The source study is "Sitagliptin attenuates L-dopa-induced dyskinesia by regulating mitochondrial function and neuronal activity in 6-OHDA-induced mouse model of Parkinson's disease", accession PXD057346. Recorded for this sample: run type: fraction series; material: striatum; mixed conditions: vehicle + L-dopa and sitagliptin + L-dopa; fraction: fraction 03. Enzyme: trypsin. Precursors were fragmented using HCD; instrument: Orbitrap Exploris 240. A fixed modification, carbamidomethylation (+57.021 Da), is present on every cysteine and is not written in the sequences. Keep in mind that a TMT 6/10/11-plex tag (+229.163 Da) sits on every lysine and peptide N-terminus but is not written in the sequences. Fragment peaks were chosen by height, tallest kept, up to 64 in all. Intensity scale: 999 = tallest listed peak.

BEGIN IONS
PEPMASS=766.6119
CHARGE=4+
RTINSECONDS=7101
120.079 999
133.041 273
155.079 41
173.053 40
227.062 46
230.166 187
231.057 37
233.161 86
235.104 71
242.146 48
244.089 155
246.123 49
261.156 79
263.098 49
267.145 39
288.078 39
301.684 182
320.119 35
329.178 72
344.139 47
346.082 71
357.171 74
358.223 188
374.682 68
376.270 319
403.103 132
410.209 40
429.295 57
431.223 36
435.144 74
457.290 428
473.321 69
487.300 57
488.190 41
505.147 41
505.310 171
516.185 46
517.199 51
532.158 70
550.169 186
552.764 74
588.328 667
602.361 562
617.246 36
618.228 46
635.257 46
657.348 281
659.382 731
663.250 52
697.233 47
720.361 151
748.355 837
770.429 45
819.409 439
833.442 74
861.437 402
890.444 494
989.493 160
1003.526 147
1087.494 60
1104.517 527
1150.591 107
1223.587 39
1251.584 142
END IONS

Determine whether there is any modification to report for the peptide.
Modifications to report: none.

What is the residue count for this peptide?
22 residues in total.

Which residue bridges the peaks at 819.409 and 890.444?
Taking the difference yields 71.035, in agreement with alanine (A), residue mass 71.037.

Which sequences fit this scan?
#1 QVMCLQDFFGDDDIFIACGPEK, probability 0.99

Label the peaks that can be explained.
immonium F at 120.079; immonium C(cam) at 133.041; internal GP at 155.079; internal GD at 173.053; intact tag at 230.166; internal DD at 231.057; internal IF-CO at 233.161; internal DF-CO at 235.104; internal LQ at 242.146; internal QD at 244.089; internal IF at 261.156; internal DF at 263.098; internal GDD at 288.078; y3++ at 301.684; internal FGD at 320.119; internal DDI at 344.139; internal DDD at 346.082; internal LQD at 357.171; b1+ at 358.223; y1+ at 376.270; internal GDDD at 403.103; y5++ at 410.209; a2+ at 429.295; internal FGDD at 435.144; b2+ at 457.290; y2-H2O+ at 487.300; y2+ at 505.310; internal CLQD at 517.199; b3+ at 588.328; y3+ at 602.361; y4+ at 659.382; a4+ at 720.361; b4+ at 748.355; y5+ at 819.409; a5+ at 833.442; b5+ at 861.437; y6+ at 890.444; b6+ at 989.493; y7+ at 1003.526; b7-NH3+ at 1087.494; b7+ at 1104.517; y8+ at 1150.591; a8+ at 1223.587; b8+ at 1251.584

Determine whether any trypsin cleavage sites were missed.
It has none.

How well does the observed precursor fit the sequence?
m/z (calc) = 766.6221; error = -13.3 ppm.

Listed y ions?
y1, y2, y3, y4, y5, y6, y7 and y8.

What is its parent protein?
Serine/threonine-protein kinase DCLK1 (Dclk1, Q9JLM8), residues 241 to 262.